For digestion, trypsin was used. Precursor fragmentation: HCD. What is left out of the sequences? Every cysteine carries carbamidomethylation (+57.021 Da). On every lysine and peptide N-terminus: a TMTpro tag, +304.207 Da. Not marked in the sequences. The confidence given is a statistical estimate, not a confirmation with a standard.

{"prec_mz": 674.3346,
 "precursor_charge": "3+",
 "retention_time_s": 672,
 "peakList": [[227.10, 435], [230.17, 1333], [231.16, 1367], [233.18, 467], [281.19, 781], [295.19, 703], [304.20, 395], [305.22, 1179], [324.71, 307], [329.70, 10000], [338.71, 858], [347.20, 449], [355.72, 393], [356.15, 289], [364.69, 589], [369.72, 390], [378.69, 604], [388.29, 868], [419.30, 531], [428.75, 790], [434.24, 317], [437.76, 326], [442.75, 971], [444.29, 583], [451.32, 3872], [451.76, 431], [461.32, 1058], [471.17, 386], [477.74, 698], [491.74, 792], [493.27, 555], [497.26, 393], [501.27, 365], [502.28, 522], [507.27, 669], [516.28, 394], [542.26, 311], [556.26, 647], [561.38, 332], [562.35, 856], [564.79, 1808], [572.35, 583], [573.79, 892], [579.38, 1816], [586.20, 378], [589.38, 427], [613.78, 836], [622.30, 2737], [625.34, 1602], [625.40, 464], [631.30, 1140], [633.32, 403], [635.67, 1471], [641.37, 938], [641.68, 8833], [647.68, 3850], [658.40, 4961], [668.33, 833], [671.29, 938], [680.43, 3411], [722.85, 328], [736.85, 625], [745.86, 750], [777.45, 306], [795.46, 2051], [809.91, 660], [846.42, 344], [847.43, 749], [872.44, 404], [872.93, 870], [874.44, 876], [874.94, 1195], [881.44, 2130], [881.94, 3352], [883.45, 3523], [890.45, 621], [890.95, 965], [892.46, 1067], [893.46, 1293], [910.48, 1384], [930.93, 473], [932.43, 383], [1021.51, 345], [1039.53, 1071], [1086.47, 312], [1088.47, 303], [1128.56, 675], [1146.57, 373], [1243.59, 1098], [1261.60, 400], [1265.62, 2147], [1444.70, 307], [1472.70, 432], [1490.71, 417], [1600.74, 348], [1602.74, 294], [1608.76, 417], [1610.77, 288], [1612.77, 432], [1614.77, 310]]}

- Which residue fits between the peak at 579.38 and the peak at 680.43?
  A difference of 101.05 is observed; it matches threonine (T), residue mass 101.05.

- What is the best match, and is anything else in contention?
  {"RQS(ph)PEEDDTQK": "99%"}

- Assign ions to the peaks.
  [(227.10, "int PE"), (231.16, "b1^2"), (295.19, "b2^2"), (305.22, "whole tag"), (329.70, "b3-98^2"), (356.15, "int PEE"), (378.69, "b3^2"), (442.75, "b5-98^2"), (451.32, "y1"), (461.32, "b1"), (471.17, "int PEED"), (491.74, "b5^2"), (507.27, "b6-98^2"), (556.26, "b6^2"), (561.38, "a2"), (562.35, "y2-17"), (564.79, "b7-98^2"), (572.35, "b2-17"), (579.38, "y2"), (586.20, "int PEEDD"), (589.38, "b2"), (613.78, "b7^2"), (622.30, "b8-98^2"), (633.32, "y8^2"), (641.68, "precursor-98^3"), (658.40, "b3-98"), (668.33, "precursor-18^3"), (671.29, "b8^2"), (680.43, "y3"), (736.85, "b10-98^2"), (777.45, "y4-18"), (795.46, "y4"), (893.46, "y5-17"), (910.48, "y5"), (1021.51, "y6-18"), (1039.53, "y6"), (1128.56, "b7-98"), (1243.59, "b8-98"), (1265.62, "y8"), (1472.70, "b10-98")]

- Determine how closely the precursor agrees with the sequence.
  From the calculated m/z, 674.3326, an error of +3.0 ppm follows.

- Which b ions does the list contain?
  b1, b2, b3, b5, b6, b7 and b8.

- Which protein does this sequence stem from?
  Erythrocyte membrane protein band 4.1 like 3 (Epb41l3, A0A5F8MPE1), residues 669 to 679.

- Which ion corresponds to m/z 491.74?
  m/z 491.74 corresponds to b5^2, i.e. the first 5 residues (RQSPE), charge 2+.